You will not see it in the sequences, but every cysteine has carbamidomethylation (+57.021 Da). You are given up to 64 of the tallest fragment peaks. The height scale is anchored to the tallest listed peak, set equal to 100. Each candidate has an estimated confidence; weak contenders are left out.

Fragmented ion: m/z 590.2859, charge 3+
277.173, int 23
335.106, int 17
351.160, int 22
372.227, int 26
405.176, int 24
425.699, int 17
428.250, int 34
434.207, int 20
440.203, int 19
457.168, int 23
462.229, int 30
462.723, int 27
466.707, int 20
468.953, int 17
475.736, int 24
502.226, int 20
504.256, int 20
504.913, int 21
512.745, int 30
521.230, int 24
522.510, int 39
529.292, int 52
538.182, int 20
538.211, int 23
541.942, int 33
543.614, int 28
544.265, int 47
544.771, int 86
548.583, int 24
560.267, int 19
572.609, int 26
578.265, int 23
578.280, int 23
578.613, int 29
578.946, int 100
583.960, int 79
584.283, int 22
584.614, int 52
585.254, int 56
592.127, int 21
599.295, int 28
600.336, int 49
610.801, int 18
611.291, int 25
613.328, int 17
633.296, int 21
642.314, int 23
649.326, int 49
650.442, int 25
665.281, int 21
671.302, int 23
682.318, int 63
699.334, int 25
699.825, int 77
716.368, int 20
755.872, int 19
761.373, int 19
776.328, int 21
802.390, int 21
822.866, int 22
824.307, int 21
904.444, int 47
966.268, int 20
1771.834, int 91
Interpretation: FKDYQPSTSDATPSPK
Probability correct: 90%
Mods: none | Theoretical neutral mass: 1767.8315 Da | Error: +2.4 ppm | Explained intensity: 24% | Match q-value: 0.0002 | Precursor neutral mass: 1767.836 Da | Stretches of unproven order: F1-Q5, P6-T8, S9-D10, P13-K16
Fragment annotation:
428.250  y4
529.292  y5
600.336  y6
802.390  y8
544.265  y11^2
682.318  b5
585.254  b10^2
671.302  b12^2
599.295  y12-H2O^2
665.281  b5-NH3
761.373  b6-H2O
584.283  prec-H2O^3
584.614  prec-NH3^3

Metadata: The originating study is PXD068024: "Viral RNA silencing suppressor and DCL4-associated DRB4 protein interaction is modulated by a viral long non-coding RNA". The specimen is from Nicotiana benthamiana. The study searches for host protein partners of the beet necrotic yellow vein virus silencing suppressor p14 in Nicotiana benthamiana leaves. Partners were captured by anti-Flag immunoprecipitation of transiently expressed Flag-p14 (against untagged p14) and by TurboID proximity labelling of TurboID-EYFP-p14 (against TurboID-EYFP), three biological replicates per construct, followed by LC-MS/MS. Sample details: material: leaf; treatment: TurboID-EYFP-p14 (bait); extract: streptavidin enrichment of biotinylated proteins; dose: 200 µM biotin; time: 40 h post-infiltration plus 6 h biotin; method: timsTOF Pro 2, DDA. The digestion used trypsin.